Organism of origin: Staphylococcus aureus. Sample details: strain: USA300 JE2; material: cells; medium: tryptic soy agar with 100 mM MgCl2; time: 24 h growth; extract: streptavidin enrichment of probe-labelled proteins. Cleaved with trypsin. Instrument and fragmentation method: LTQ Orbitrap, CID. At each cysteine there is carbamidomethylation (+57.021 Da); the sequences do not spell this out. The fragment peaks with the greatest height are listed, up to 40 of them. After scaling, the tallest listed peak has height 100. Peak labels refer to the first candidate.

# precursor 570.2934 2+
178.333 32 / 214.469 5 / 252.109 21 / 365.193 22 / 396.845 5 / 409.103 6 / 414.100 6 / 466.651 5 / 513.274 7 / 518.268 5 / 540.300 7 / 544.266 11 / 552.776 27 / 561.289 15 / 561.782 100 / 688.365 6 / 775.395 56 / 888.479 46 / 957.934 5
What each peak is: y6 (688.365) | y7 +S (775.395) | y8 +L (888.479) | y9^2 +H (513.274) | b2 +NH (252.109) | b3 +L (365.193) | precursor-18^2 (561.289) | precursor-17^2 (561.782)
Sequences that fit: {"NHLSAQDNLK": "fairly confident"}
Formula: C47H78N16O17
Monoisotopic mass: 1138.5731 Da
Error: -0.7 ppm
Intensity explained: 70%
Cleavages seen: 4 of 9
Precursor neutral mass: 1138.572 Da
Termini: one end was not made by the enzyme